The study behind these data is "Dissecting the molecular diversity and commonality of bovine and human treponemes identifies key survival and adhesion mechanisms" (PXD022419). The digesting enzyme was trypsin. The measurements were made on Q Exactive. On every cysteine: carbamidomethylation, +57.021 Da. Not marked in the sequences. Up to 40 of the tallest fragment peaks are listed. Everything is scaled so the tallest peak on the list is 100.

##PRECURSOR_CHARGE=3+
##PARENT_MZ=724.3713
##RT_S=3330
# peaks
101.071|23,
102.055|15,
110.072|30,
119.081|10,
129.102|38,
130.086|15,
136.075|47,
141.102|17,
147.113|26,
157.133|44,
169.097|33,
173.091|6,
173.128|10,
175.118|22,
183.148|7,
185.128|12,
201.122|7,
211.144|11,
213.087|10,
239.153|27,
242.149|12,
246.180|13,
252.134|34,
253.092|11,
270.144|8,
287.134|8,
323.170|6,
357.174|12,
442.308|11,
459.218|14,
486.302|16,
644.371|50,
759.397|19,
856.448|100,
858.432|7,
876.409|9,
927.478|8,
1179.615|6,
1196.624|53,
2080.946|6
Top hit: TQGLTDM(+15.99)IVPATAPDGTPITR [0.90]
Mods: oxidation on M7; Elemental formula: C92H155N25O33S; Precursor error: -0.9 ppm; Bond coverage: 9 of 20; Protein: Leucine-rich repeat domain-containing protein (HMPREF9195_01438, A0AA87NLN1); Residues: 31-51; Neutral mass: 2170.092 Da; Stretches of unproven order: T1-G3, L4-I8, P10-T12, G16-T17, P18-T20
Fragment annotation: 175.12: y1, 486.30: y4, 644.37: y6, 759.40: y7, 856.45: y8, 927.48: y9, 1196.62: y12, 287.13: b3, 876.41: b8, 213.09: b2-NH3, 252.13: int(PAT-H2O), 270.14: int(PAT), 101.07: imm(Q)